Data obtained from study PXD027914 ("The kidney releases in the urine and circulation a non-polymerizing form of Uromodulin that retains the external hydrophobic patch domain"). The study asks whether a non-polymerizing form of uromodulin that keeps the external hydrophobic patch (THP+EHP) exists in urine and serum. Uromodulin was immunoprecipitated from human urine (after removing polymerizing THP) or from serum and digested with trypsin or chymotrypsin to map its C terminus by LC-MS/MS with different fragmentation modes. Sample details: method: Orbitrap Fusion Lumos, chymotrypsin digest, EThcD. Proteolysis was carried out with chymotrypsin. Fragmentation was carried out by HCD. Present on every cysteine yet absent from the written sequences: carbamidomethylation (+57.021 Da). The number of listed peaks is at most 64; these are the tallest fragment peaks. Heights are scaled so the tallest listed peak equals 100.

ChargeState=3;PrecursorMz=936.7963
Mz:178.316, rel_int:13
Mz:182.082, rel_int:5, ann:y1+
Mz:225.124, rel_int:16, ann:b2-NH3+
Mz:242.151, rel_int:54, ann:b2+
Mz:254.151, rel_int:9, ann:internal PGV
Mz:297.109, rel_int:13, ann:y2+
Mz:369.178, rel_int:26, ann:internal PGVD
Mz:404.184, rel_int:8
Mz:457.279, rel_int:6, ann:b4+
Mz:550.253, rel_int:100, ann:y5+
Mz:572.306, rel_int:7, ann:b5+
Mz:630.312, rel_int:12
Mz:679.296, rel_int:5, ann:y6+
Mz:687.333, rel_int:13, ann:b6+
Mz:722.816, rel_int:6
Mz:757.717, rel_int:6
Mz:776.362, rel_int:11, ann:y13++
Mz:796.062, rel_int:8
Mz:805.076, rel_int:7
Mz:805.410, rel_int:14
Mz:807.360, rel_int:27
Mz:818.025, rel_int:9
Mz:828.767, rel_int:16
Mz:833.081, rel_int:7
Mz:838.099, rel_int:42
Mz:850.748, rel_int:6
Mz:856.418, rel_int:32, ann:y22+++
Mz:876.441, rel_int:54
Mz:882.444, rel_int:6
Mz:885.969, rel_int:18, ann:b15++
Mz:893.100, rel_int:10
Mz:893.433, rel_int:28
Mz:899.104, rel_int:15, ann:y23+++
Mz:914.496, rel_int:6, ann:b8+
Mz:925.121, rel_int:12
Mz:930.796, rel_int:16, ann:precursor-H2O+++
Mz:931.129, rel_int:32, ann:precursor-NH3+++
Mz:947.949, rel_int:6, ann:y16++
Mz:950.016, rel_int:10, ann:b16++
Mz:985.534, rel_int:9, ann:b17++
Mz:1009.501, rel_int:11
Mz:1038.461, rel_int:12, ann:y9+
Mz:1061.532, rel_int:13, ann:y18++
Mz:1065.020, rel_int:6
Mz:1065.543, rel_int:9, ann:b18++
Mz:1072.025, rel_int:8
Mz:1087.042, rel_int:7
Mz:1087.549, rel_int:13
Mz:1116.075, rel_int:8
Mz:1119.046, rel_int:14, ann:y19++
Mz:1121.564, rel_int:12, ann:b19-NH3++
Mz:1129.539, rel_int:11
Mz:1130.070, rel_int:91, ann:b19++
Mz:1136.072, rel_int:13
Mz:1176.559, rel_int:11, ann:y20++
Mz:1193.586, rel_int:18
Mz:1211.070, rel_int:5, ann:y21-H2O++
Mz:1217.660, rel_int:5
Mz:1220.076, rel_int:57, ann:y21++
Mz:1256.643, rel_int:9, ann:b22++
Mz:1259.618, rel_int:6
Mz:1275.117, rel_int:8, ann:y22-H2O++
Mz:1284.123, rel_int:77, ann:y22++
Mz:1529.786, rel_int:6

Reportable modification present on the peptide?
No reportable modification.

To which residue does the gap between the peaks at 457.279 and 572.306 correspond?
The difference is 115.027, which corresponds to aspartate (D), residue mass 115.027.

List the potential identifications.
1. IQKSDDKVTLEERLDKACEPGVDY [0.99]